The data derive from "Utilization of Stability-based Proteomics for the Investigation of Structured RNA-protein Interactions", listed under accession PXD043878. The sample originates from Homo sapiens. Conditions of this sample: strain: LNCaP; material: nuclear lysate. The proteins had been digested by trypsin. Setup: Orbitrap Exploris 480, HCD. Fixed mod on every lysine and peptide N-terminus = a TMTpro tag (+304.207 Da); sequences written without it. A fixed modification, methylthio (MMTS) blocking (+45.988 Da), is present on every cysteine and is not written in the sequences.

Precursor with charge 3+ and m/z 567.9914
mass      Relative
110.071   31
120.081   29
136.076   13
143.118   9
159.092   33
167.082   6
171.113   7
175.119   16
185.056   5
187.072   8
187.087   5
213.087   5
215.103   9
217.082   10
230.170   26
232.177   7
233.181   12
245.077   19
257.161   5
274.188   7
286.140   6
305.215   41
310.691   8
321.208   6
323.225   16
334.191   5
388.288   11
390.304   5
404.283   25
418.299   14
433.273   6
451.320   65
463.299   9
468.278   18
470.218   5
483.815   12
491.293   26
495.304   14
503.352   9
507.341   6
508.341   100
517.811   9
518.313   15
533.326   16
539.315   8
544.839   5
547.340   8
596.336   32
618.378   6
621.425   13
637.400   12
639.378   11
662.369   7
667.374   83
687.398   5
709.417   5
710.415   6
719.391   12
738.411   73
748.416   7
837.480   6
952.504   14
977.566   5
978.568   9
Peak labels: 508.341 -> y2, 667.374 -> b4, 738.411 -> b5, 451.320 -> y1, 305.215 -> intact tag, 596.336 -> b3, 245.077 -> internal-DE, 468.278 -> b1, 952.504 -> b7, 136.076 -> imm. Y, 621.425 -> y3, 639.378 -> a4, 217.082 -> internal-DE-CO, 143.118 -> internal-AV-CO, 215.103 -> internal-VD, 539.315 -> b2, 171.113 -> internal-AV, 837.480 -> b6, 286.140 -> internal-AVD, 710.415 -> a5
Top hit: YAGAAVDELGK, 0.99
PTMs: only the fixed ones
Calculated mass: 1700.9594 Da
Precursor error: -4.1 ppm
Bonds covered: 10 of 10
Protein's organism: Homo sapiens
Precursor neutral mass: 1700.952 Da
Specificity: one end was not made by the enzyme
Order taken from the database: none